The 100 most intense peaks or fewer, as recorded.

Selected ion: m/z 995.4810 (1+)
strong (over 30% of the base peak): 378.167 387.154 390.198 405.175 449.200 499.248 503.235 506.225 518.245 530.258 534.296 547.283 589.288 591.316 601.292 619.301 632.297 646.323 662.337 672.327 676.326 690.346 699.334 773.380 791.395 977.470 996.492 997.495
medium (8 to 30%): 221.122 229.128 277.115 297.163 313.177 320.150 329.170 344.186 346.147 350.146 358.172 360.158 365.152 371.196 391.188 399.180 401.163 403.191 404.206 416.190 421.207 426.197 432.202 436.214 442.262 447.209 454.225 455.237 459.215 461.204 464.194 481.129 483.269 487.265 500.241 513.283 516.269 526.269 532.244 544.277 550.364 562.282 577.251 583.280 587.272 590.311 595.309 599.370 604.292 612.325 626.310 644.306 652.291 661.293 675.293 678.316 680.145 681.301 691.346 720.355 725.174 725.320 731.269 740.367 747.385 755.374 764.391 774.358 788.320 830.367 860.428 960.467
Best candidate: ATFELGATW (99%)
Modifications: none | Share of listed intensity explained: 34% | Backbone bonds with an ion: 6 of 8 | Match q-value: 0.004 | Protein: Spermine oxidase (SMOX, Q9NWM0) | Position in protein: 72-80 | Organism: Homo sapiens | Order not shown by the fragments: A1-F3
Peak identities: 547.28 (y5), 676.33 (y6), 449.20 (b4), 562.28 (b5), 619.30 (b6), 690.35 (b7), 791.40 (b8), 416.19 (y4-H2O), 544.28 (b5-H2O), 601.29 (b6-H2O), 672.33 (b7-H2O), 773.38 (b8-H2O), 421.21 (a4), 534.30 (a5), 591.32 (a6), 662.34 (a7), 977.47 (parent-H2O), 360.16 (int TFE-H2O), 371.20 (int ELGA), 378.17 (int TFE), 390.20 (int FEL), 691.35 (b7 M+1)

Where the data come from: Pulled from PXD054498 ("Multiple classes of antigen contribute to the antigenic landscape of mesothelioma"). Material from Homo sapiens was analysed. Recorded for this sample: material: pleural effusion cells; clinical group: epithelioid malignant pleural mesothelioma; extract: HLA class I peptides (W6/32 immunoprecipitation). Digestion enzyme: none used. Mass spectrometer used: Bruker Daltonics timsTOF series.